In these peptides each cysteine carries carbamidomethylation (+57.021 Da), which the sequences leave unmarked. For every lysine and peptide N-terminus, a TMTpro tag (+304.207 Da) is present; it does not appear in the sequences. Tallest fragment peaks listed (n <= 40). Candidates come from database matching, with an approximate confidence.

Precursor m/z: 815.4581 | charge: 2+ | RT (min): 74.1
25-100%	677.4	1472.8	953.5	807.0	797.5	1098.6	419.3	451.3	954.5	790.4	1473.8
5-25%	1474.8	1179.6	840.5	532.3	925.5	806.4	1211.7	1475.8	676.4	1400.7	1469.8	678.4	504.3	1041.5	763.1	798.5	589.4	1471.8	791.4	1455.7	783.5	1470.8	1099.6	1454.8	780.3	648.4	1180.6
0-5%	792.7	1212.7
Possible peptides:
1. NIGSNYPEK	99%
PTMs: only the fixed ones
Mass error: -0.2 ppm
Intensity explained: 62%
Bonds covered: 7 of 8
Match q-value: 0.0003
Protein match: E3 ubiquitin-protein ligase RBBP6 (RBBP6, Q7Z6E9)
Taxon: Homo sapiens
Observed mass: 1628.902 Da
Stretches of unproven order: P7-E8
Fragment assignments: 419.3 is b1+, 451.3 is y1+, 504.3 is a2+, 532.3 is b2+, 589.4 is b3+, 648.4 is a4+, 676.4 is b4+, 677.4 is y3+, 678.4 is y3+ isotope, 790.4 is b5+, 791.4 is b5+ isotope, 806.4 is parent-H2O++, 840.5 is y4+, 925.5 is a6+, 953.5 is b6+, 954.5 is y5+, 1041.5 is y6+, 1098.6 is y7+, 1099.6 is y7+ isotope, 1179.6 is b8+, 1180.6 is b8+ isotope, 1211.7 is y8+, 1212.7 is y8+ isotope

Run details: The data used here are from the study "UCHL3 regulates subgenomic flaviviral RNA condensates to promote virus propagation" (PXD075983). The origin of the sample is Homo sapiens. Biotin-labelled proteins captured on streptavidin magnetic beads, eluted by boiling, digested, TMT labelled, peptides fractionated; LC-MS/MS on Q Exactive Orbitrap. Conditions of this sample: strain: HEK293; material: streptavidin pulldown of cell lysate; extract: biotinylated proteins (BASU proximity labelling, streptavidin enrichment); mixed conditions: ZIKV sfRNA-BoxB or control RNA motif, Zika virus or mock infection. Digestion enzyme: trypsin. Tandem mass spectra were obtained on Q Exactive HF by means of CID fragmentation. Fragment tolerance: 0.5 m/z.